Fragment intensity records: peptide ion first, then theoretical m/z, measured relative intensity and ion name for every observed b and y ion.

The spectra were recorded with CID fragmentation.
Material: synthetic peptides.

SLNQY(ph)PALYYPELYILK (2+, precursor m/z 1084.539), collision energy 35
373.281 30 "y(3)"
443.225 20 "b(4)"
536.344 50 "y(4)"
649.428 30 "y(5)"
686.255 340 "b(5)"
741.916 10 "y(12)++"
778.471 10 "y(6)"
854.344 30 "b(7)"
863.431 40 "y(13)++"
875.524 549 "y(7)"
927.460 130 "y(14)++"
967.428 180 "b(8)"
984.481 70 "y(15)++"
1038.587 629 "y(8)"
1041.023 60 "y(16)++"
1130.492 190 "b(9)"
1201.650 440 "y(9)"
1293.555 220 "b(10)"
1314.734 80 "y(10)"
1385.771 20 "y(11)"
1482.824 999 "y(12)"
1519.651 10 "b(12)"
1632.734 20 "b(13)"
1725.854 80 "y(13)"
1795.798 10 "b(14)"
1908.882 10 "b(15)"

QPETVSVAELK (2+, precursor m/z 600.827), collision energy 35
260.197 133 "y(2)"
373.226 133 "y(7)++"
389.239 67 "y(3)"
460.277 200 "y(4)"
488.271 33 "y(9)++"
559.345 67 "y(5)"
646.377 999 "y(6)"
745.445 166 "y(7)"
846.493 67 "y(8)"

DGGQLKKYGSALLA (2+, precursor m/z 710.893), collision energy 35
230.077 40 "b(3)"
316.223 20 "y(3)"
358.136 190 "b(4)"
387.260 30 "y(4)"
445.740 30 "b(8)++"
471.220 210 "b(5)"
474.292 70 "y(5)"
517.767 40 "b(10)++"
531.314 30 "y(6)"
532.329 30 "y(10)++"
553.285 90 "b(11)++"
596.358 160 "y(11)++"
599.315 110 "b(6)"
609.828 470 "b(12)++"
624.869 80 "y(12)++"
653.380 989 "y(13)++"
666.370 999 "b(13)++"
694.377 150 "y(7)"
727.410 80 "b(7)"
822.472 140 "y(8)"
890.473 170 "b(8)"
947.495 80 "b(9)"
950.567 120 "y(9)"
1034.526 60 "b(10)"
1063.651 80 "y(10)"
1105.564 90 "b(11)"
1218.648 60 "b(12)"

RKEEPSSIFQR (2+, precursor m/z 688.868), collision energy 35
285.203 110 "b(2)"
303.178 30 "y(2)"
369.201 20 "y(6)++"
414.246 160 "b(3)"
417.727 20 "y(7)++"
450.246 80 "y(3)"
464.248 20 "b(8)++"
537.783 20 "b(9)++"
543.289 549 "b(4)"
546.770 20 "y(9)++"
563.330 30 "y(4)"
601.812 60 "b(10)++"
610.817 60 "y(10)++"
640.341 20 "b(5)"
650.362 60 "y(5)"
727.373 30 "b(6)"
737.394 20 "y(6)"
814.405 40 "b(7)"
834.447 999 "y(7)"
927.489 160 "b(8)"
963.489 360 "y(8)"
1074.558 200 "b(9)"
1092.532 200 "y(9)"
1202.616 230 "b(10)"
1220.627 250 "y(10)"

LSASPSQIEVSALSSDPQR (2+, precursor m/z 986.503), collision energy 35
359.193 40 "b(4)"
400.230 500 "y(3)"
456.245 50 "b(5)"
515.257 110 "y(4)"
530.275 40 "y(10)++"
543.277 20 "b(6)"
594.796 30 "y(11)++"
602.289 240 "y(5)"
651.338 10 "y(12)++"
671.336 70 "b(7)"
689.321 679 "y(6)"
715.368 50 "y(13)++"
758.884 50 "y(14)++"
784.420 170 "b(8)"
802.405 400 "y(7)"
807.410 789 "y(15)++"
850.926 380 "y(16)++"
873.442 360 "y(8)"
886.445 190 "y(17)++"
913.463 210 "b(9)"
929.961 230 "y(18)++"
960.474 999 "y(9)"
1012.531 230 "b(10)"
1059.543 350 "y(10)"
1099.563 110 "b(11)"
1170.600 160 "b(12)"
1188.585 789 "y(11)"
1283.684 180 "b(13)"
1301.670 340 "y(12)"
1370.716 50 "b(14)"
1429.728 80 "y(13)"
1457.748 50 "b(15)"
1516.760 60 "y(14)"
1572.775 200 "b(16)"
1613.813 260 "y(15)"
1700.845 30 "y(16)"
1797.886 30 "b(18)"

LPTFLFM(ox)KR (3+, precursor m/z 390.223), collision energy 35
211.144 40 "b(2)"
479.763 330 "y(7)++"
528.289 999 "y(8)++"

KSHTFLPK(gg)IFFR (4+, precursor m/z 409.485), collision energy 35
175.119 20 "y(1)"
227.624 10 "b(4)++"
235.132 40 "y(3)++"
271.154 10 "b(7)+++"
291.674 40 "y(4)++"
301.158 40 "b(5)++"
322.187 250 "y(2)"
357.700 240 "b(6)++"
389.561 639 "b(9)+++"
394.566 10 "y(8)+++"
428.248 40 "y(9)+++"
438.584 190 "b(10)+++"
454.241 20 "b(4)"
461.269 280 "y(6)++"
469.256 999 "y(3)"
487.606 30 "b(11)+++"
502.945 30 "y(11)+++"
527.296 240 "b(8)++"
582.340 240 "y(4)"
583.838 110 "b(9)++"
591.345 20 "y(8)++"
601.309 30 "b(5)"
714.393 50 "b(6)"

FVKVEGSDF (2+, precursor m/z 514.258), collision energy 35
166.086 90 "y(1)"
247.144 230 "b(2)"
281.113 110 "y(2)"
368.145 20 "y(3)"
375.239 40 "b(3)"
425.167 130 "y(4)"
431.719 260 "b(8)++"
440.724 40 "y(8)++"
474.307 90 "b(4)"
554.209 70 "y(5)"
603.350 260 "b(5)"
653.278 140 "y(6)"
660.372 40 "b(6)"
747.404 150 "b(7)"
781.373 999 "y(7)"
862.430 400 "b(8)"
880.441 50 "y(8)"

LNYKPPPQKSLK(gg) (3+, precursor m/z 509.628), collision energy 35
228.134 200 "b(2)"
261.156 80 "y(1)"
357.203 60 "b(6)++"
374.240 10 "y(2)"
391.198 60 "b(3)"
405.729 20 "b(7)++"
407.743 70 "y(6)++"
456.269 80 "y(7)++"
461.272 50 "y(3)"
469.758 20 "b(8)++"
504.795 40 "y(8)++"
568.843 280 "y(9)++"
589.367 40 "y(4)"
616.345 30 "b(5)"
633.864 60 "b(11)++"
650.375 999 "y(10)++"
707.396 539 "y(11)++"
713.398 30 "b(6)"
717.425 30 "y(5)"
814.478 60 "y(6)"
1008.584 60 "y(8)"